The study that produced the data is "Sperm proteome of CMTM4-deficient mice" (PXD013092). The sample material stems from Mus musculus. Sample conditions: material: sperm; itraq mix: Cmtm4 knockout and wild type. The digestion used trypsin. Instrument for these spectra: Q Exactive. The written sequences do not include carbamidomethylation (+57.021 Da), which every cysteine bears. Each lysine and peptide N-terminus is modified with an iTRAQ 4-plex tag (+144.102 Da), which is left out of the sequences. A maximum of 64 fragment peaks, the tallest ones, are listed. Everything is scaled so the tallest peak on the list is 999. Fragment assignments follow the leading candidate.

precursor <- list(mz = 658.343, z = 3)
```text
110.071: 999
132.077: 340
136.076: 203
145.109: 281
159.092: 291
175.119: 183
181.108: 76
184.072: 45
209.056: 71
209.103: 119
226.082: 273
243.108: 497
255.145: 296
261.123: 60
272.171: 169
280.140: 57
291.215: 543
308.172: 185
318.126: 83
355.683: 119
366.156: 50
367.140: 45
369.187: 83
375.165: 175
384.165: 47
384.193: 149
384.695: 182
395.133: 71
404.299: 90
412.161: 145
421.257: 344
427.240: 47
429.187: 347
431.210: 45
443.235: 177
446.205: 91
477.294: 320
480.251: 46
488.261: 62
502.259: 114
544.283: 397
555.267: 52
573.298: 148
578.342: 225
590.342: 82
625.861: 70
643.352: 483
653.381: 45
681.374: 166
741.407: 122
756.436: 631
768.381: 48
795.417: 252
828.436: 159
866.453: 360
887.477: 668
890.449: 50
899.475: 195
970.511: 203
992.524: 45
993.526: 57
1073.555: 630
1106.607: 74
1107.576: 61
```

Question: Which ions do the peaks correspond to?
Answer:
mz,ion
291.215,y1
477.294,y2
578.342,y3
741.407,y4
828.436,y5
899.475,y6
970.511,y7
1107.576,y8
308.172,b1
421.257,b2
681.374,b4
795.417,b5
866.453,b6
502.259,b7 2+
573.298,b9 2+
768.381,y12-NH3 2+
653.381,a4
280.140,internal AHA
375.165,internal PYN
446.205,internal PYNA
110.071,imm. H
136.076,imm. Y
159.092,imm. W
145.109,whole tag

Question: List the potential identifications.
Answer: YLPYNAHAASYTWK, probability 99%

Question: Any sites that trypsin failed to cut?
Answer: None.